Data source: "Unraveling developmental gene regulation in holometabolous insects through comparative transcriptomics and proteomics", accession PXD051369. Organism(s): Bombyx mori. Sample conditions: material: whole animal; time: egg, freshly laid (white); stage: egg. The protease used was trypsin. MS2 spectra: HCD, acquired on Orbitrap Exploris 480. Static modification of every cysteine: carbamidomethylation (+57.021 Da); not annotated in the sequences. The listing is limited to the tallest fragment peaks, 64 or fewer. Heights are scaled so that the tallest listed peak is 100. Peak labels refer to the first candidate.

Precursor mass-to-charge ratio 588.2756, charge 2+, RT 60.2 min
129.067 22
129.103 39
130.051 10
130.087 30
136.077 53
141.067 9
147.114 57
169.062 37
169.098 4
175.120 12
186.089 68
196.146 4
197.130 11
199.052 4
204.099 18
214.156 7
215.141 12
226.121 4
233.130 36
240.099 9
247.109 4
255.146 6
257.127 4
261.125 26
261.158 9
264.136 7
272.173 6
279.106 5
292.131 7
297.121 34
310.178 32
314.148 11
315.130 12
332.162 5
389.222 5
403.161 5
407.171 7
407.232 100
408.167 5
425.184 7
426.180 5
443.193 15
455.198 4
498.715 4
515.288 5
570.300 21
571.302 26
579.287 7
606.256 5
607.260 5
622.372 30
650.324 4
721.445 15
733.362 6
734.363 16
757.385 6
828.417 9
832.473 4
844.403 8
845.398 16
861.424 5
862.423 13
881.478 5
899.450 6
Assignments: 129.103 y1-18 | 130.051 b1 | 130.087 y1-17 | 136.077 immonium Y | 147.114 y1 | 169.062 b2-18 | 186.089 GQ internal | 233.130 YP-28 internal | 257.127 QQ internal | 261.125 YP internal | 264.136 QY-28 internal | 292.131 QY internal | 297.121 b3-18 | 310.178 y2 | 314.148 GQQ internal | 315.130 b3 | 389.222 y3-18 | 407.232 y3 | 425.184 b4-18 | 443.193 b4 | 455.198 QYY internal | 570.300 y4 | 606.256 b5 | 733.362 y5 | 861.424 y6
Putative IDs:
1) (ac)-SGQQYYPYK (99%)
Theoretical neutral mass: 1174.5295 Da; Bond coverage: 7 of 8; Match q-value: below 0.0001; Neutral mass: 1174.537 Da